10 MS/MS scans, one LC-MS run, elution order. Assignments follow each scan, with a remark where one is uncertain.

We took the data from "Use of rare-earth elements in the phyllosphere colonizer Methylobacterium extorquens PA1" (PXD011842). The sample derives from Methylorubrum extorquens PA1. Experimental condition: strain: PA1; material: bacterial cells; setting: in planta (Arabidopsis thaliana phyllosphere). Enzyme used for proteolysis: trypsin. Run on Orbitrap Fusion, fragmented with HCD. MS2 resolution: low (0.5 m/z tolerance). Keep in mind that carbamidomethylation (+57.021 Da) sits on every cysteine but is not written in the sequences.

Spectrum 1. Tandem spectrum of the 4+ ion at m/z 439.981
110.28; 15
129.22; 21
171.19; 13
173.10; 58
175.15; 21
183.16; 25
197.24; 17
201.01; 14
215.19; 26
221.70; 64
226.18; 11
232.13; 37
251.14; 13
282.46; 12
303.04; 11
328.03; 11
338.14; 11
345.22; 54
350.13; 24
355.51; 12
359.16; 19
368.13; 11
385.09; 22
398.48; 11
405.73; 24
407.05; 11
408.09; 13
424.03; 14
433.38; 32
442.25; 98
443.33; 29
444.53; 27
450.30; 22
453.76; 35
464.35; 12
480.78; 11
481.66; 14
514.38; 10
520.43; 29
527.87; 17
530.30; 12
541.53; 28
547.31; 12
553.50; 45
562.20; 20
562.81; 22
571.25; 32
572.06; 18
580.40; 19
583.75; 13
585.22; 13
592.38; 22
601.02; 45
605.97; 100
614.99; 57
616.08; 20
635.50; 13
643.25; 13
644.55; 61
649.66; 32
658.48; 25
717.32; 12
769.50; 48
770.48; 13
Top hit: VVARDDRNAGSSSPIGR - near certain, 98%
PTMs: none | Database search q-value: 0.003 | Neutral mass: 1755.895 Da
Interpreted peaks: 171.19: a2; 173.10: y3²⁺; 175.15: y1; 221.70: y4²⁺; 232.13: y2; 345.22: y3; 442.25: y4; 443.33: y4+i; 527.87: b10²⁺; 553.50: y16³⁺; 571.25: b11²⁺; 605.97: b12-H2O²⁺; 614.99: b12²⁺; 658.48: b13²⁺

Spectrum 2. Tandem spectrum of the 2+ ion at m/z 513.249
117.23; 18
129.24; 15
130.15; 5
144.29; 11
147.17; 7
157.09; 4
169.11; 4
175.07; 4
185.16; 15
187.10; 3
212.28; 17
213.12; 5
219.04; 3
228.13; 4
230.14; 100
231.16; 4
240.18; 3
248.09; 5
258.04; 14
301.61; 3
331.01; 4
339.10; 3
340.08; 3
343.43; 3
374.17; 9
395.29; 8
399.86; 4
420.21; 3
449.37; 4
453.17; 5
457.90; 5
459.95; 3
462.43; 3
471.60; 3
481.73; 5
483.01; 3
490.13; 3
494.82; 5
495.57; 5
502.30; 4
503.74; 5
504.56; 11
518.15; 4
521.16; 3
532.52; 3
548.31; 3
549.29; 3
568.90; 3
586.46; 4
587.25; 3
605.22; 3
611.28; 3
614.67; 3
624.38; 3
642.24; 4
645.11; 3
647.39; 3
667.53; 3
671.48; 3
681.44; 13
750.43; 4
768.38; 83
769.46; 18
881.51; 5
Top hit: not identified
Neutral mass: 1024.483 Da

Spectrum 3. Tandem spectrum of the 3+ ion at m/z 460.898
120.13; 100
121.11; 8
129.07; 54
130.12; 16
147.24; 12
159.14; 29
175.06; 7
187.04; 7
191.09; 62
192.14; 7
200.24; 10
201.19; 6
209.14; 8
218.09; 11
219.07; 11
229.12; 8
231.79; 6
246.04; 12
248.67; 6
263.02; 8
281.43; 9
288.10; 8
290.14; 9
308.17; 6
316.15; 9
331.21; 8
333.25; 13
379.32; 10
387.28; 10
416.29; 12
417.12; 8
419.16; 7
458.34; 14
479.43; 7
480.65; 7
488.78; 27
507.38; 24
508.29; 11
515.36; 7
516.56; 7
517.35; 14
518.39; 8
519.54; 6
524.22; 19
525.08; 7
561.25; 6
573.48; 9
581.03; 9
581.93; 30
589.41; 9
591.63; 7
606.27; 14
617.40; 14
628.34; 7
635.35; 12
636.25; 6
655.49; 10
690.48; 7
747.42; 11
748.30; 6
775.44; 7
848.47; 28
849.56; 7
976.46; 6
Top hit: AFDAKTGEEVWK - near certain, 99%
PTMs: none | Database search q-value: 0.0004 | Neutral mass: 1379.672 Da
Interpreted peaks: 120.13: immonium F; 129.07: y1-H2O; 147.24: y1; 159.14: immonium W; 191.09: a2; 281.43: y4²⁺; 316.15: b3-H2O or y2-NH3; 333.25: y2; 387.28: b4-H2O; 488.78: y8²⁺; 561.25: y4; 581.93: y10²⁺; 655.49: y11²⁺; 690.48: y5; 747.42: y6; 748.30: y6+i; 848.47: y7; 849.56: y7+i; 976.46: y8

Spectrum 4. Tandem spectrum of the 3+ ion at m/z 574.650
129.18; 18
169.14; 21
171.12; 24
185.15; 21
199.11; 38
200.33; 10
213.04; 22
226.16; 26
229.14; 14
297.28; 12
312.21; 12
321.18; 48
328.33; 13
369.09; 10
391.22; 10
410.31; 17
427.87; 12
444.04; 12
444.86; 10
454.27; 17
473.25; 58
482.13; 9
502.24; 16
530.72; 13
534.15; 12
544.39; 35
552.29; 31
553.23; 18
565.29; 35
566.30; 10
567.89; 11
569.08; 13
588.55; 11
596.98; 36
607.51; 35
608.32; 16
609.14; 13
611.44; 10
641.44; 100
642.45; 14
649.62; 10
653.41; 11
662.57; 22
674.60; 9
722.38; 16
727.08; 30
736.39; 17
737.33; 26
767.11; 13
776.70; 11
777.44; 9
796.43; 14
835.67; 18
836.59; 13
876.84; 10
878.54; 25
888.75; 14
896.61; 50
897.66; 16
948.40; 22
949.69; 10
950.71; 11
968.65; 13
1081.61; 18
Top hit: no reliable match
Neutral mass: 1720.928 Da

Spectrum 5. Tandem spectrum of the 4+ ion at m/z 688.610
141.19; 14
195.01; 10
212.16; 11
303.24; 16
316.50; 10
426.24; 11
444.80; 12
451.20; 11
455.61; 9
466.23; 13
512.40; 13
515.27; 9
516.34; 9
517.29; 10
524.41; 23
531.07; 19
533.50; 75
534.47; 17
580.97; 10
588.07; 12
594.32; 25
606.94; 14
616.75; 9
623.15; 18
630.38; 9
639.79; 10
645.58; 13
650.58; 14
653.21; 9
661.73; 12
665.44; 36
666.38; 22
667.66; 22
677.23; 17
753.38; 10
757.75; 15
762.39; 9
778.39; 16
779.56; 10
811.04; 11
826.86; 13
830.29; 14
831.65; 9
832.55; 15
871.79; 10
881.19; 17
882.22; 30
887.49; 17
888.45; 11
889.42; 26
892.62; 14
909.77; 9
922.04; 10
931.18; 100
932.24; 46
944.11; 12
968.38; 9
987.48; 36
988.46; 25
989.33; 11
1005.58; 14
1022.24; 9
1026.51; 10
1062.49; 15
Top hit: KHASEEAPQDGQLRDVVIIAQYQR - near certain, 99%
PTMs: none | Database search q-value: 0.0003 | Neutral mass: 2750.411 Da
Interpreted peaks: 303.24: y2; 466.23: y3; 594.32: y4; 639.79: b12²⁺; 665.44: y5; 753.38: b7; 778.39: y6; 779.56: y6+i; 830.29: y14²⁺; 887.49: y15²⁺; 931.18: b17²⁺; 987.48: b18²⁺

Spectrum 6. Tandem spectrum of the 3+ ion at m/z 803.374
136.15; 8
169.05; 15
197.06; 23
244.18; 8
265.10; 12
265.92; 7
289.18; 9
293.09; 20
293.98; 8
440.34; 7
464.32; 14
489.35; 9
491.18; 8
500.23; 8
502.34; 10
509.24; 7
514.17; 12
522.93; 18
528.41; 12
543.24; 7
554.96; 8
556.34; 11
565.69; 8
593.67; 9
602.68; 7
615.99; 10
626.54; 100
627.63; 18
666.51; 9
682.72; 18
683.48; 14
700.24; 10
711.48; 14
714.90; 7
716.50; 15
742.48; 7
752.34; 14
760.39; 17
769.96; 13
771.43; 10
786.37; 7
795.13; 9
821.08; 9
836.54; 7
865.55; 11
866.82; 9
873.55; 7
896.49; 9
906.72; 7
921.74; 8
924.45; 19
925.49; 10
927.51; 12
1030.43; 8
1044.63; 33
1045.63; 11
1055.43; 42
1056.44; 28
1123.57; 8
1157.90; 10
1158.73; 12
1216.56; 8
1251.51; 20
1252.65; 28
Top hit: YEPKQDPSVIPVMCCDTVNR - very likely, 90%
PTMs: only the fixed ones | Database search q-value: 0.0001 | Neutral mass: 2407.100 Da
Interpreted peaks: 265.10: a2; 289.18: y2; 293.09: b2; 489.35: y4; 500.23: b4-H2O; 522.93: b9²⁺; 528.41: y8²⁺; 626.54: y10²⁺; 682.72: y11²⁺; 924.45: y7; 925.49: y7+i; 927.51: b8-H2O; 1044.63: b9; 1045.63: b9+i; 1055.43: y8; 1056.44: y8+i; 1251.51: y10

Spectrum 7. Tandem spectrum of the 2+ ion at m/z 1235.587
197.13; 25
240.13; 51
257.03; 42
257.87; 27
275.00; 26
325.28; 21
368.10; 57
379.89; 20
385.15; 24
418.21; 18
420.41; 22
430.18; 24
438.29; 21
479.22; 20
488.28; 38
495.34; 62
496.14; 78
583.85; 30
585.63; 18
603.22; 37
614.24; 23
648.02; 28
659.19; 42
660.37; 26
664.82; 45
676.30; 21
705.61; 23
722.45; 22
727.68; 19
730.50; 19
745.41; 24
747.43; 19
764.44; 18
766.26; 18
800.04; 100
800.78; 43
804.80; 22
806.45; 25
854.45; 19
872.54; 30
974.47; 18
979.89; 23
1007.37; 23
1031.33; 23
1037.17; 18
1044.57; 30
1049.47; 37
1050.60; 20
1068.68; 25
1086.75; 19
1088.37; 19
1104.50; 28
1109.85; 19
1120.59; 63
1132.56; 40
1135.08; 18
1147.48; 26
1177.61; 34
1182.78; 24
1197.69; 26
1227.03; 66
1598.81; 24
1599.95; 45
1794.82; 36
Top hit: QQQAGYPVPPQEPDNGPIDYTR - very likely, 90%
PTMs: none | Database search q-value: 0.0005 | Neutral mass: 2469.159 Da
Interpreted peaks: 240.13: b2-NH3; 257.03: b2; 368.10: b3-NH3; 385.15: b3; 438.29: b4-H2O; 495.34: b5-H2O; 496.14: b5-NH3; 659.19: b6-NH3; 676.30: b6; 745.41: a7; 747.43: y6-NH3; 764.44: y6; 800.04: y14²⁺; 854.45: b8-H2O; 872.54: b8; 979.89: y17²⁺; 1049.47: b10-NH3; 1147.48: y10; 1227.03: p-H2O²⁺; 1598.81: y14; 1794.82: y16

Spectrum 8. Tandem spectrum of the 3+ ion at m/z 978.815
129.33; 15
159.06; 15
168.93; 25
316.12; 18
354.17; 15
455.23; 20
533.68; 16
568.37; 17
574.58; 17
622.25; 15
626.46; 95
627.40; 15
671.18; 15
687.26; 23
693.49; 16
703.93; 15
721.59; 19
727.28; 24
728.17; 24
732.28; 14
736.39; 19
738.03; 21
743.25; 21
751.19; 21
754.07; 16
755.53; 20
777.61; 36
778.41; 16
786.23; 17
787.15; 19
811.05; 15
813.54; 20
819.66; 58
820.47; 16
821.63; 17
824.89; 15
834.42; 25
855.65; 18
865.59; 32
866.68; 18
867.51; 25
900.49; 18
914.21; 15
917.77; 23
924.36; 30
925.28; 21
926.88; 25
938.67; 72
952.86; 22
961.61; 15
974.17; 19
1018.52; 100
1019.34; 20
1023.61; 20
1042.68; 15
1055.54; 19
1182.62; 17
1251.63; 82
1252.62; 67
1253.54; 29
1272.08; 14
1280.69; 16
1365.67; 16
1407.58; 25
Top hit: IVWKYEPKQDPSVIPVMCCDTVNR - very likely, 90%
PTMs: only the fixed ones | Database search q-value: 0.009 | Neutral mass: 2933.423 Da
Interpreted peaks: 159.06: immonium W; 626.46: y10²⁺; 732.28: y12²⁺; 736.39: b12²⁺; 786.23: b13²⁺; 819.66: b6; 820.47: b6+i; 924.36: y7; 925.28: y7+i; 1055.54: y8; 1251.63: y10; 1252.62: y10+i

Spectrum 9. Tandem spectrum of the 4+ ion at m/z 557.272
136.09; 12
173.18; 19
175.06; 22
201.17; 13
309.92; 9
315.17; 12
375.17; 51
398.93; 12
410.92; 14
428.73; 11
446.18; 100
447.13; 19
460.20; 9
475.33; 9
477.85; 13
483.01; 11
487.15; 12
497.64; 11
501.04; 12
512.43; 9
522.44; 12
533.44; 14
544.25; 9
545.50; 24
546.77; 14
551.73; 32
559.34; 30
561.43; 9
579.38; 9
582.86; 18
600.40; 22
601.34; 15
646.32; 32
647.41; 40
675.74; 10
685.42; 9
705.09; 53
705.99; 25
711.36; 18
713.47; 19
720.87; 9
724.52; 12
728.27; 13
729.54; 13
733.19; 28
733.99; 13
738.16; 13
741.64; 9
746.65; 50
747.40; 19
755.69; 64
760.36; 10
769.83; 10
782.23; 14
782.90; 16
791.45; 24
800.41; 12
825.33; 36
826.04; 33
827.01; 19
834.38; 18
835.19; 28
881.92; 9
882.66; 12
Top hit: ADLEDLRHDVEDTASLAAER - near certain, 99%
PTMs: none | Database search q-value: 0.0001 | Neutral mass: 2225.059 Da
Interpreted peaks: 175.06: y1; 375.17: y3; 446.18: y4; 447.13: y4+i; 533.44: b9²⁺; 544.25: b5; 559.34: y5; 582.86: b10²⁺; 646.32: y6; 647.41: b11²⁺; 705.09: b12²⁺; 755.69: b13²⁺; 800.41: y8-H2O; 825.33: b15-H2O²⁺; 834.38: b15²⁺

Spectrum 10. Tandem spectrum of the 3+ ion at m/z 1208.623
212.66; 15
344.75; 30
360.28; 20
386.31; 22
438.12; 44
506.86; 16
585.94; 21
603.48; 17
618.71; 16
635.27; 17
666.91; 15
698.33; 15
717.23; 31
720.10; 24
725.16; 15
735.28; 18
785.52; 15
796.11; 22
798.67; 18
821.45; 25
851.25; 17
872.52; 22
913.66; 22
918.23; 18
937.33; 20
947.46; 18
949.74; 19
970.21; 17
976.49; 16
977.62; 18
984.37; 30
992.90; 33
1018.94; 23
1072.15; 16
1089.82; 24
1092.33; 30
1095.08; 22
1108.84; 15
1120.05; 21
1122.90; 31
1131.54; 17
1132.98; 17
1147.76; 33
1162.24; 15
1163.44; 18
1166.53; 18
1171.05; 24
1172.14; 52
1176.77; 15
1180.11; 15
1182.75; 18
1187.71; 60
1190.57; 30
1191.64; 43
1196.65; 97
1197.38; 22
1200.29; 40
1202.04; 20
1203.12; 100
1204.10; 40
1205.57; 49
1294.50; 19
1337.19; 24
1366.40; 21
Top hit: none found
Neutral mass: 3622.847 Da